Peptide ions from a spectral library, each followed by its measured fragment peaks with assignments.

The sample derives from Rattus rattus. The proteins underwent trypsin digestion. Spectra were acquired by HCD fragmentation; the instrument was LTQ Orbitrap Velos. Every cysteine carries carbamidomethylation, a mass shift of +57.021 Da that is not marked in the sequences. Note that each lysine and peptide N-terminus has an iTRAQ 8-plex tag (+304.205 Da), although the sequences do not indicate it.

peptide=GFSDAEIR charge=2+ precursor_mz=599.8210
101.088 4
102.055 9 E immonium
103.088 4
110.071 12
112.087 11 R-17 immonium
128.062 4
130.068 4
130.097 7
132.069 4
136.076 4
139.087 5
141.094 12
143.101 10
145.101 11
147.108 7
156.113 24
157.098 8
158.092 38 y1-17
159.076 7
159.104 14
161.111 11
163.111 13
165.117 5
173.092 7
175.119 100 y1
177.102 21
187.071 8
197.128 8
201.087 19
201.184 34
203.066 12
203.118 3
203.184 18
205.097 11
205.190 11
215.139 9
219.194 5
253.166 5
256.092 3 internal-SDA-18
261.113 4
263.121 11
271.176 26 y2-17
274.102 11 internal-SDA
288.203 61 y2
291.116 8
292.130 3
305.209 3 tag ion
316.113 5 internal-DAE
332.123 5
350.161 4
360.140 3
362.230 24 b1
378.148 4
389.147 3
429.089 10
434.255 4
445.120 65
445.202 36
481.305 9 a2
488.282 21 y4
493.174 4
509.299 6 b2
711.358 19 b4
894.430 4
P(correct): 99%